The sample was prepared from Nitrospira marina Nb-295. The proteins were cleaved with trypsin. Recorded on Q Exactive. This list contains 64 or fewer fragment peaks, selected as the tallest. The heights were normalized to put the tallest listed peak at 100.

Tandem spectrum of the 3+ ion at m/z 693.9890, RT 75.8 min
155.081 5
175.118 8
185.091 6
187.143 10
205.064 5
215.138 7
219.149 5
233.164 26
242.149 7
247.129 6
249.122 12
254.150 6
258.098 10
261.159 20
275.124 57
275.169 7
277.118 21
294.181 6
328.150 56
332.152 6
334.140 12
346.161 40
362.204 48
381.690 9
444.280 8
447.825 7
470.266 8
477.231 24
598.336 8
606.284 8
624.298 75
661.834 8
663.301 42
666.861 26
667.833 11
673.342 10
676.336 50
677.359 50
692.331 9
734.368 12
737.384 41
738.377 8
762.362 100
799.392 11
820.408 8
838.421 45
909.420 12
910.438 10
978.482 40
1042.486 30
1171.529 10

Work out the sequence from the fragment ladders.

The neutral mass of the precursor (m/z 693.9890, 3+) is 2078.945 Da.

y ladder from the C-terminus, baseline water + proton = 19.018:
y 275.169: +256.151 = a mass that would fit K + Q
y 362.204: +87.035 = S
y 477.231: +115.027 = D
y 624.298: +147.067 = F
y 737.384: +113.086 = L/I
y 838.421: +101.037 = T
y 1042.486: +204.065 = a mass that would fit G + M(+15.99)
y 1171.529: +129.043 = E
Between the last y ion and the whole peptide (MH+): 908.42 = a gap of unknown composition

b ladder, starting at 1.007 for a proton, read from the N-terminus:
b2 275.124: +274.117 = perhaps H + H
b3 346.161: +71.037 = A
b5 606.284: +260.123 = a mass that would fit L/I + M(+15.99), or P + Y
b6 663.301: +57.017 = G
b7 762.362: +99.061 = V
b8 909.420: +147.058 = F

From these steps alone: <gap 274.117>A<gap 260.123>GVFE<gap 204.065>TLFDS<gap 256.151>. Read L as L or I.

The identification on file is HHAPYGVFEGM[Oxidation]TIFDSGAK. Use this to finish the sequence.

274.117 = HH (calculated 274.118)
260.123 = PY (calculated 260.116)
204.065 = GM[Oxidation] (calculated 204.057)
256.151 = GAK (calculated 256.154)
Its calculated mass is 2078.952 Da, and the precursor gives 2078.945.

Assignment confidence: 0.99
Assigned peaks:
762.362 → b7
624.298 → y6
275.124 → b2
328.150 → b3-H2O
362.204 → y4
838.421 → y8
663.301 → b6
737.384 → y7
346.161 → b3
978.482 → y10-CH4SO
1042.486 → y10
233.164 → IF-CO internal
477.231 → y5
277.118 → FE internal
261.159 → IF internal
249.122 → FE-CO internal
734.368 → a7
334.140 → FEG internal
909.420 → b8
187.143 → TI-CO internal
1171.529 → y11
381.690 → b7++
606.284 → b5
820.408 → y8-H2O
275.169 → y3
215.138 → TI internal
332.152 → b6++
247.129 → a2
205.064 → GM[Oxidation] internal